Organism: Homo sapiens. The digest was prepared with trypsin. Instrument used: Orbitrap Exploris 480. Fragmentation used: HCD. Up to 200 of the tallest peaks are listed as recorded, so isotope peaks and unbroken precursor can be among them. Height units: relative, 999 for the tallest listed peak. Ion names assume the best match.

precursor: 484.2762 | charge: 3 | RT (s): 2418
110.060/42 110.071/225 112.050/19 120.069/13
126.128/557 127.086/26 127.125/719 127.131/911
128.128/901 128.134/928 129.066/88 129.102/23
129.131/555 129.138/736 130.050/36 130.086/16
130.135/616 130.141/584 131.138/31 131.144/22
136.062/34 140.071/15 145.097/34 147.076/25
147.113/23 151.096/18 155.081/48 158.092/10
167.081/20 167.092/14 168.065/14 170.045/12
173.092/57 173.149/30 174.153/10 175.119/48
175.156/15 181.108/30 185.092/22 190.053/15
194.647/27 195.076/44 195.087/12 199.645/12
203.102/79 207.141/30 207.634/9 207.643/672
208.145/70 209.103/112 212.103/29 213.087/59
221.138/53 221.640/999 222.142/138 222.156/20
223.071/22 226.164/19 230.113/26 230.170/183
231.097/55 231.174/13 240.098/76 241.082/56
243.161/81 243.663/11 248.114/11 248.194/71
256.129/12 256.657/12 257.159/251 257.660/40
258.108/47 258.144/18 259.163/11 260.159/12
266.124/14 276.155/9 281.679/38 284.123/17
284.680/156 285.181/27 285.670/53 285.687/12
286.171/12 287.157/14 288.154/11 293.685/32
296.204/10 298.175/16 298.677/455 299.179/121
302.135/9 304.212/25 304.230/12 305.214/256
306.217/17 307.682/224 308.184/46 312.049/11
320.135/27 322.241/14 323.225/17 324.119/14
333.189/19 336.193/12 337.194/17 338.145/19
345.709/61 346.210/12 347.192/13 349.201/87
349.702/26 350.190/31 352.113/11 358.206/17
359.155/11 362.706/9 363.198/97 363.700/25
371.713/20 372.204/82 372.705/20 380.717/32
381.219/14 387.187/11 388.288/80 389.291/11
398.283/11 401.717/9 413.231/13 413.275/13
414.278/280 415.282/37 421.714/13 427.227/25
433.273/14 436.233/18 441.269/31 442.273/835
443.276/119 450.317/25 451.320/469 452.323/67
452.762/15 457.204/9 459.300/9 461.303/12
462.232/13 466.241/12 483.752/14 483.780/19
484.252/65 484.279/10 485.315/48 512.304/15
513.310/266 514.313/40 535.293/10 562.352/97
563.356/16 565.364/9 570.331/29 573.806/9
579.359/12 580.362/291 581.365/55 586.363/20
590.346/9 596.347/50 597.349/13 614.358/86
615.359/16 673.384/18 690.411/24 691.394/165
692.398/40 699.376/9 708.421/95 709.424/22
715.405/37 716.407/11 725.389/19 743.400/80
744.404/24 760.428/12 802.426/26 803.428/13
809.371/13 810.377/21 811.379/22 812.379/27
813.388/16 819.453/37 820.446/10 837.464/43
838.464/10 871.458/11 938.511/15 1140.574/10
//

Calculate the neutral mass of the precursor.
(m/z − 1.00728) × 3 = 1449.807 Da.

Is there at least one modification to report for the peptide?
Yes, the peptide bears a TMTpro tag on the N-terminus and a TMTpro tag on K7.

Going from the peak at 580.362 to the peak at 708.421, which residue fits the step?
Subtraction gives 128.059, which matches the residue mass of glutamine (Q) (128.059).

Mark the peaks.
451.320 (y(1) +K(tmtpro)), 226.164 (y(1)(2+)), 580.362 (y(2) +E), 708.421 (y(3) +Q), 837.464 (y(4) +E), 938.511 (y(5) +T), 442.273 (b(1) +(tmtpro)-H), 221.640 (b(1)(2+)), 513.310 (b(2) +A), 257.159 (b(2)(2+)), 614.358 (b(3) +T), 307.682 (b(3)(2+)), 743.400 (b(4) +E), 372.204 (b(4)(2+)), 871.458 (b(5) +Q), 436.233 (b(5)(2+)), 562.352 (y(2)-18), 281.679 (y(2)-18(2+)), 690.411 (y(3)-18), 691.394 (y(3)-17), 345.709 (y(3)-18(2+)), 819.453 (y(4)-18), 596.347 (b(3)-18), 298.677 (b(3)-18(2+)), 725.389 (b(4)-18), 363.198 (b(4)-18(2+)), 427.227 (b(5)-18(2+)), 414.278 (a(1)), 586.363 (a(3)), 715.405 (a(4)), 484.279 (parent(3+)), 145.097 (int. AT-28), 155.081 (int. AT-18), 173.092 (int. AT), 203.102 (int. TE-28), 213.087 (int. TE-18), 230.113 (int. EQ-28), 231.097 (int. TE), 240.098 (int. EQ-18), 258.108 (int. EQ), 284.123 (int. ATE-18), 302.135 (int. ATE), 359.155 (int. TEQ), 110.071 (immonium H), 305.214 (whole tag), 126.128 (tag reporter), 127.125 (tag reporter), 127.131 (tag reporter), 128.128 (tag reporter), 128.134 (tag reporter), 129.131 (tag reporter), 129.138 (tag reporter), 130.135 (tag reporter), 130.141 (tag reporter), 131.138 (tag reporter), 131.144 (tag reporter), 222.142 (b(1)(2+) 13C), 257.660 (b(2)(2+) 13C), 299.179 (b(3)-18(2+) 13C), 306.217 (whole tag 13C), 308.184 (b(3)(2+) 13C), 346.210 (y(3)-18(2+) 13C), 363.700 (b(4)-18(2+) 13C), 372.705 (b(4)(2+) 13C), 415.282 (a(1) 13C), 443.276 (b(1) 13C), 452.323 (y(1) 13C), 514.313 (b(2) 13C), 563.356 (y(2)-18 13C), 581.365 (y(2) 13C), 597.349 (b(3)-18 13C), 615.359 (b(3) 13C), 692.398 (y(3)-17 13C), 709.424 (y(3) 13C), 716.407 (a(4) 13C), 744.404 (b(4) 13C), 838.464 (y(4) 13C)

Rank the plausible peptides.
(tmtpro)-HATEQEK(tmtpro), very strong

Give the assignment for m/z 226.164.
Ion y(1)(2+) is the peak at m/z 226.164: the last residue (K), charge 2+.